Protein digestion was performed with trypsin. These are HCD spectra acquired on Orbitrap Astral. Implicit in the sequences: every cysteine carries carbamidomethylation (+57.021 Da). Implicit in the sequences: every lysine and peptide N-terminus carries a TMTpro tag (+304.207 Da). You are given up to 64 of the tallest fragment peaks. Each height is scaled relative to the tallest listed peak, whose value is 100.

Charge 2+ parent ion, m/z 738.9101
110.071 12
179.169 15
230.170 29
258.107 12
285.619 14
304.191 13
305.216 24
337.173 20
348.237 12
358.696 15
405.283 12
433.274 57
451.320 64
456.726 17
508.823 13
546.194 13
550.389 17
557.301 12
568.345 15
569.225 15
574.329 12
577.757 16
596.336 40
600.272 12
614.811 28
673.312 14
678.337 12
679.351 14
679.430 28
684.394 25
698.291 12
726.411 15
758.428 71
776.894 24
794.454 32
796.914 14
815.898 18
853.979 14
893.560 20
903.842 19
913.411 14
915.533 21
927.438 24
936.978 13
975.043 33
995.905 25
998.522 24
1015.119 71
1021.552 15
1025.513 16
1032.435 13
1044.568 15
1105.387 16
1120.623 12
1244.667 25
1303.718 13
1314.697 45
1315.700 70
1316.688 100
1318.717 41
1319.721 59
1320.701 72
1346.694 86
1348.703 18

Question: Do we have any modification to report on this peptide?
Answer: No, nothing to report.

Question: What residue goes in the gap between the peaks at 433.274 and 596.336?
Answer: The residue matching the gap of 163.062 is tyrosine (Y), residue mass 163.063.

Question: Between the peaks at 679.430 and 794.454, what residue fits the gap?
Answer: The spacing comes out at 115.024. That corresponds to aspartate (D), residue mass 115.027.

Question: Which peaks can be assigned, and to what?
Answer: 451.320 (y1); 550.389 (y2); 679.430 (y3); 794.454 (y4); 433.274 (b1); 596.336 (b2); 927.438 (b5); 405.283 (a1); 568.345 (a2); 305.216 (cleaved tag)

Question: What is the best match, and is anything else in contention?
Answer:
#1 QYSDEVK, 99%